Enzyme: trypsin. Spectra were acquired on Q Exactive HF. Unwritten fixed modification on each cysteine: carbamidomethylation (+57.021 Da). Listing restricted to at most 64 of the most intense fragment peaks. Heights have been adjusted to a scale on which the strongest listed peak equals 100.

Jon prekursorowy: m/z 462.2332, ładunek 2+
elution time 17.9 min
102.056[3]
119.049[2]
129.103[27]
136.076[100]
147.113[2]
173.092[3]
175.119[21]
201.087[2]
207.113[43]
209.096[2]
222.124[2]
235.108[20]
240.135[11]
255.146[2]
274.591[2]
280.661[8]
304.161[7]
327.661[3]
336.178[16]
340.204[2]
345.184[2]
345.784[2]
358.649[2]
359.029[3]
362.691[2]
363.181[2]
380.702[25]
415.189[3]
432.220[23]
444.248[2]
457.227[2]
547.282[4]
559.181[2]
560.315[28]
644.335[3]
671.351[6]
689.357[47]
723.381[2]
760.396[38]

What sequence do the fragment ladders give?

Precursor record: m/z 462.2332 | charge 2+ | neutral mass 922.452 Da.

Stepping through the y ions from the C-terminus, beginning from water plus a proton (19.018):
y1 175.119: +156.101 = R
y2 304.161: +129.042 = E
y3 432.220: +128.059 = Q
y4 560.315: +128.095 = K
y5 689.357: +129.042 = E
y6 760.396: +71.039 = A
Delta mass, final y ion to intact peptide (MH+): 163.06 = Y

The assignment is YAEKQER, and calculation gives its mass as 922.451 Da.

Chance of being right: 0.99
Peak annotations: imm. E 102.056, imm. Y 136.076, internal AE-CO 173.092, y1 175.119, internal AE 201.087, a2 207.113, b2 235.108, y4++ 280.661, y2 304.161, y5-H2O++ 336.178, y5++ 345.184, y6++ 380.702, y3-NH3 415.189, y3 432.220, y4 560.315, y5-H2O 671.351, y5 689.357, y6 760.396